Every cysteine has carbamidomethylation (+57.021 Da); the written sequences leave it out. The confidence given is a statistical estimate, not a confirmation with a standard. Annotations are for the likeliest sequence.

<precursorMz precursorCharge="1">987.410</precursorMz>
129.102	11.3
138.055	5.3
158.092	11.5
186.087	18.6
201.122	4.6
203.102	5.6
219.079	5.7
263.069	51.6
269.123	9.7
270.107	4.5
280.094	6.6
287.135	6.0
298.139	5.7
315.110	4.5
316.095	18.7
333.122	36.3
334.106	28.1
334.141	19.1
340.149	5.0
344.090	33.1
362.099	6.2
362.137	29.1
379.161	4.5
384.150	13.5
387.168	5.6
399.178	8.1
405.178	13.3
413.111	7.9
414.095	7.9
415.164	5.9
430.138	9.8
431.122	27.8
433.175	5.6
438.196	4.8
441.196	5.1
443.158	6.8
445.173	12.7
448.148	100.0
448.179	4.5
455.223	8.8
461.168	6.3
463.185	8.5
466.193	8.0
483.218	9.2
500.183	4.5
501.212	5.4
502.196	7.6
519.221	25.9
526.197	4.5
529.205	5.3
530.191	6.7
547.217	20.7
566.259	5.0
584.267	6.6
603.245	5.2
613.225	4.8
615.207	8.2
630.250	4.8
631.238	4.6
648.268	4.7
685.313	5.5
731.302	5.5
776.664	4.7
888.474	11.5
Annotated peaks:
ion	m/z
b4	448.148
b3	333.122
M[Oxidation]DV internal	362.137
AM[Oxidation]D internal	334.106
b4-NH3	431.122
a5	519.221
b5	547.217
b2	186.087
b4-CH4SO	384.150
a2	158.092
b4-H2O	430.138
b3-CH4SO	269.123
b5-CH4SO	483.218
M[Oxidation]DVT internal	463.185
b5-NH3	530.191
b6-CH4SO	584.267
AM[Oxidation]DV internal	433.175
b7-H2O	731.302
b7-CH4SO	685.313
b5-H2O	529.205
y4	441.196
y3	340.149
b6-H2O	630.250
b6	648.268
b6-NH3	631.238
Candidate: NAM[Oxidation]DVTTGY
P(correct): 99%
Other candidates: none close
Elemental formula: C40H62N10O17S; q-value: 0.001; Residues the ladder does not order: N1-A2, T7-Y9

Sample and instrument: Conditions of this sample: organism: Homo sapiens infected with Mycobacterium bovis BCG; strain: THP-1; material: macrophage-like cells (PMA-differentiated); treatment: infection with BCG-GFP; extract: HLA class I-bound peptides (W6/32 immunoprecipitation); fraction: pooled even HPLC fractions. No protease was used to prepare these peptides. Run on Orbitrap Fusion Lumos.